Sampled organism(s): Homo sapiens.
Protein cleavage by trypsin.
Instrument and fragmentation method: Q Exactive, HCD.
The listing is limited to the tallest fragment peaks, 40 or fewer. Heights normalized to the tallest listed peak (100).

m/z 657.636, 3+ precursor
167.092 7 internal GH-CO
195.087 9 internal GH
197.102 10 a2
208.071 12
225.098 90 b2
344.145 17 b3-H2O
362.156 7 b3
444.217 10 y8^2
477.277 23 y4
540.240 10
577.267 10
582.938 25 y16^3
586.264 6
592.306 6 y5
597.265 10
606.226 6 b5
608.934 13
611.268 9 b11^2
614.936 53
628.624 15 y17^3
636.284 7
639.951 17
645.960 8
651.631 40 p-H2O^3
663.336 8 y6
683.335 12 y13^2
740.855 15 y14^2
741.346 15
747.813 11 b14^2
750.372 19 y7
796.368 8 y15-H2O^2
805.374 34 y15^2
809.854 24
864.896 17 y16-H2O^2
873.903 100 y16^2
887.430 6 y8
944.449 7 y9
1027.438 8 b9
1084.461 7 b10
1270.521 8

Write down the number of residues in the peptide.
The peptide is 18 residues long.

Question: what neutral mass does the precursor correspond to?
1969.886 Da, which is the difference m/z − 1.00728 multiplied by 3.

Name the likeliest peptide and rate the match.
SHHEDRAGHGHSADSSRK
Probability: 0.99